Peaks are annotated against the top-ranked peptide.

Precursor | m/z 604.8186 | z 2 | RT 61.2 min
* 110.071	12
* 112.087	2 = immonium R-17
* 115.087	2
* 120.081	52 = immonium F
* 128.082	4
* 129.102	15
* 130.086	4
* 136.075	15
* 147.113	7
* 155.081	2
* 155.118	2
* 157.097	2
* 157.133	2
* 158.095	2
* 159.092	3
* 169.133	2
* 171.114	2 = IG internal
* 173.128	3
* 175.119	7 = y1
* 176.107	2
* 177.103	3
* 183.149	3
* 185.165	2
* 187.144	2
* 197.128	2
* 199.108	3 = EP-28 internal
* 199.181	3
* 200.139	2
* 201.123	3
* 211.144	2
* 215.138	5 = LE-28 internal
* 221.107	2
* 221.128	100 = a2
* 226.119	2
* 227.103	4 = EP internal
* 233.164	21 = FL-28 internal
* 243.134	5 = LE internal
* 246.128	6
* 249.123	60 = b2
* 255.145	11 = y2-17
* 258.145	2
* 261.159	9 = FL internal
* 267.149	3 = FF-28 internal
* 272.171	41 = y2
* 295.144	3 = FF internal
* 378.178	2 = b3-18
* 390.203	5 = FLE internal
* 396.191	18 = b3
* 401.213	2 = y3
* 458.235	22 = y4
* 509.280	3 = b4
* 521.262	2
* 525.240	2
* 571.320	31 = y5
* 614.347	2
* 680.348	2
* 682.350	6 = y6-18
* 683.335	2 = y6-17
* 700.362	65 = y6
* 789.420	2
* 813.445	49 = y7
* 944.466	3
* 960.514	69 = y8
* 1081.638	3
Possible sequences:
1. TFFLEIGEPR, 50%
2. TFFIEIGEPR, 50%
I/L variants: identical fragment masses.
Measured neutral mass: 1207.623 Da

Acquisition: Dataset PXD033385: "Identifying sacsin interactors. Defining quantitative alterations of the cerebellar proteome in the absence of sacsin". Species listed for the study: Homo sapiens and Mus musculus. Digestion of the proteins employed trypsin. Peptides were fragmented with HCD.